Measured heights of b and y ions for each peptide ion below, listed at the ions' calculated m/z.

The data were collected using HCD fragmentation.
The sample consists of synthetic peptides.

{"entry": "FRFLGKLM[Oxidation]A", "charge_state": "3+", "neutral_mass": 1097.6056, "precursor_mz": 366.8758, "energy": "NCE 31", "mz": [226.126,237.090,304.177,350.174,431.769,451.245,478.269,535.291,564.329,621.351,749.446], "intensity": [30,104,999,103,53,556,45,260,51,63,93], "assignment": ["b(3)++","y(2)+","b(2)+","y(3)+","b(7)++","b(3)+","y(4)+","y(5)+","b(4)+","b(5)+","b(6)+"]}

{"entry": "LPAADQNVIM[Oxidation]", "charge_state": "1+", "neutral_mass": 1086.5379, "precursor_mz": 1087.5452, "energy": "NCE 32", "mz": [166.053,211.144,279.137,282.181,353.218,378.206,468.245,492.249,596.304,620.307,710.347,735.334,806.371,809.415,922.499,974.461], "intensity": [146,104,292,128,145,45,409,47,368,55,730,12,16,999,230,75], "assignment": ["y(1)+","b(2)+","y(2)+","b(3)+","b(4)+","y(3)+","b(5)+","y(4)+","b(6)+","y(5)+","b(7)+","y(6)+","y(7)+","b(8)+","b(9)+","y(9)+"]}

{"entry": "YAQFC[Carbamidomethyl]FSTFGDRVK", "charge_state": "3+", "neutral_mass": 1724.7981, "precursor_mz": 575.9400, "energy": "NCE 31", "mz": [147.113,201.645,235.108,246.181,287.669,361.203,363.166,402.282,411.727,455.243,510.235,517.309,528.777,574.331,608.793,670.265,682.327,721.399,746.356,781.875,817.334,822.447,909.479,1056.547,1216.578,1363.646], "intensity": [186,69,716,67,25,201,279,344,103,177,111,116,231,977,585,111,999,811,545,671,32,592,870,546,310,120], "assignment": ["y(1)+","y(3)++","b(2)+","y(2)+","y(5)++","y(6)++","b(3)+","y(3)+","y(7)++","y(8)++","b(4)+","y(4)+","y(9)++","y(5)+","y(10)++","b(5)+","y(11)++","y(6)+","y(12)++","y(13)++","b(6)+","y(7)+","y(8)+","y(9)+","y(10)+","y(11)+"]}

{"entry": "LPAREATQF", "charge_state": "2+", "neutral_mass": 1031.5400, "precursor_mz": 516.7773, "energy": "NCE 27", "mz": [166.086,211.144,282.181,294.145,319.685,370.208,395.193,434.238,438.282,460.235,567.325,638.362,739.410,751.373,822.410,867.468,919.463], "intensity": [461,105,15,150,28,100,53,424,39,999,50,236,503,41,283,474,399], "assignment": ["y(1)+","b(2)+","b(3)+","y(2)+","b(6)++","b(7)++","y(3)+","b(8)++","b(4)+","y(8)++","b(5)+","b(6)+","b(7)+","y(6)+","y(7)+","b(8)+","y(8)+"]}

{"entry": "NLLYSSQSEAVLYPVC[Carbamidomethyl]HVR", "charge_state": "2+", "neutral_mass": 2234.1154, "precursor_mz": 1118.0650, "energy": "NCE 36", "mz": [175.119,228.134,274.187,341.218,411.246,504.282,571.277,767.398,930.461,1043.546,1142.614,1213.651,1342.694,1429.726,1557.784,1644.816,1731.848,1894.912], "intensity": [134,500,38,680,112,67,116,999,473,468,206,284,135,241,37,58,120,27], "assignment": ["y(1)+","b(2)+","y(2)+","b(3)+","y(3)+","b(4)+","y(4)+","y(6)+","y(7)+","y(8)+","y(9)+","y(10)+","y(11)+","y(12)+","y(13)+","y(14)+","y(15)+","y(16)+"]}

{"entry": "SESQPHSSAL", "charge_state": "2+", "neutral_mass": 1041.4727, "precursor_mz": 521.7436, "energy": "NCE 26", "mz": [132.102,203.139,217.082,304.114,377.203,413.706,420.678,432.173,456.196,478.228,514.262,611.315,666.284,739.373,753.316,826.405,840.348,911.385,955.448], "intensity": [156,69,798,91,14,108,14,55,64,22,55,815,22,86,18,999,55,161,17], "assignment": ["y(1)+","y(2)+","b(2)+","b(3)+","y(4)+","y(8)++","b(8)++","b(4)+","b(9)++","y(9)++","y(5)+","y(6)+","b(6)+","y(7)+","b(7)+","y(8)+","b(8)+","b(9)+","y(9)+"]}

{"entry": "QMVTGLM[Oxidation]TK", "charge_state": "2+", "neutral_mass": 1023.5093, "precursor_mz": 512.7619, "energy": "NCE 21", "mz": [147.113,248.160,260.106,333.678,359.175,383.212,395.196,508.280,565.301,666.349,765.417,896.458], "intensity": [14,64,185,145,118,221,184,112,668,999,435,56], "assignment": ["y(1)+","y(2)+","b(2)+","y(6)++","b(3)+","y(7)++","y(3)+","y(4)+","y(5)+","y(6)+","y(7)+","y(8)+"]}

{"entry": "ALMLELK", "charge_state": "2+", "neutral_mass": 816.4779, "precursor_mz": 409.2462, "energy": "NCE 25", "mz": [147.113,185.128,260.197,316.169,317.186,373.728,389.239,502.324,558.296,633.364,746.448], "intensity": [98,277,201,25,39,36,64,222,8,999,70], "assignment": ["y(1)+","b(2)+","y(2)+","b(3)+","y(5)++","y(6)++","y(3)+","y(4)+","b(5)+","y(5)+","y(6)+"]}

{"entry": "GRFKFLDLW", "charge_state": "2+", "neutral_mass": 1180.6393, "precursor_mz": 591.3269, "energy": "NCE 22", "mz": [205.097,214.130,318.181,375.227,432.740,489.282,546.292,636.362,693.361,749.446,864.473,968.524,977.557], "intensity": [265,25,193,25,135,999,27,55,27,171,268,25,184], "assignment": ["y(1)+","b(2)+","y(2)+","b(6)++","b(7)++","b(8)++","y(4)+","b(5)+","y(5)+","b(6)+","b(7)+","y(7)+","b(8)+"]}

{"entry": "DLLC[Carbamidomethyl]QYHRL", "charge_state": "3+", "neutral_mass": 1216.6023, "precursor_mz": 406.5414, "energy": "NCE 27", "mz": [132.102,229.118,288.203,294.666,425.262,438.711,495.253,588.325,716.384,876.414], "intensity": [349,168,76,25,113,801,999,145,256,86], "assignment": ["y(1)+","b(2)+","y(2)+","y(4)++","y(3)+","y(6)++","y(7)++","y(4)+","y(5)+","y(6)+"]}

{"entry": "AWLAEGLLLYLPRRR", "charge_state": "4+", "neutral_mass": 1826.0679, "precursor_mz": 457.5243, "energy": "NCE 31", "mz": [175.119,258.124,287.512,292.691,325.207,331.220,349.233,362.901,371.208,400.596,430.764,442.245,462.617,486.296,487.306,543.848,600.390,628.309,628.901,693.422,728.941,741.393,785.483], "intensity": [388,772,11,35,44,12,78,40,124,7,597,37,6,18,999,927,127,49,821,822,562,16,28], "assignment": ["y(1)+","b(2)+","y(6)+++","y(4)++","y(7)+++","y(2)+","y(5)++","y(8)+++","b(3)+","y(9)+++","y(6)++","b(4)+","y(11)+++","y(12)+++","y(7)++","y(8)++","y(9)++","b(6)+","y(10)++","y(11)++","y(12)++","b(7)+","y(13)++"]}

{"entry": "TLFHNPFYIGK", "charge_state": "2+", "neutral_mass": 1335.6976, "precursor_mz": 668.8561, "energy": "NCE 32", "mz": [147.113,204.134,215.139,317.218,355.685,362.207,429.219,480.282,488.256,499.266,510.751,561.790,613.309,618.332,627.350,710.362,724.403,838.446,857.430,975.505,1020.494,1122.573,1133.578,1190.599,1235.657], "intensity": [238,999,494,409,14,38,37,216,615,241,27,553,577,102,54,51,864,573,244,379,334,245,120,37,6], "assignment": ["y(1)+","y(2)+","b(2)+","y(3)+","b(6)++","b(3)+","b(7)++","y(4)+","y(8)++","b(4)+","b(8)++","y(9)++","b(5)+","y(10)++","y(5)+","b(6)+","y(6)+","y(7)+","b(7)+","y(8)+","b(8)+","y(9)+","b(9)+","b(10)+","y(10)+"]}